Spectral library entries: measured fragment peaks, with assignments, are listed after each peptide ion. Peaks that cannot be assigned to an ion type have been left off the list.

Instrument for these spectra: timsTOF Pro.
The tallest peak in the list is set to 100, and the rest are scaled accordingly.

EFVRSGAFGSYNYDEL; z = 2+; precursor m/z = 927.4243
243.132 <38> <y2-H2O>
249.119 <19> <a2>
261.145 <23> <y2>
278.111 <29> <YN internal>
376.173 <100> <y3>
514.271 <21> <b4-H2O>
522.181 <41> <NYDE internal>
532.287 <52> <b4>
539.240 <92> <y4>
556.200 <22> <YNYD internal>
653.280 <52> <y5>
676.345 <18> <b6>
739.838 <32> <b13++>
740.338 <52> <b13++ 13C>
747.374 <52> <b7>
788.344 <27> <b14-H2O++>
797.349 <21> <b14++>
797.856 <28> <b14++ 13C>
816.339 <27> <y6>
861.864 <28> <b15++>
876.432 <19> <b8-H2O>
877.433 <26> <b8-NH3>
894.449 <41> <b8>
951.465 <41> <b9>
Confidence: almost certain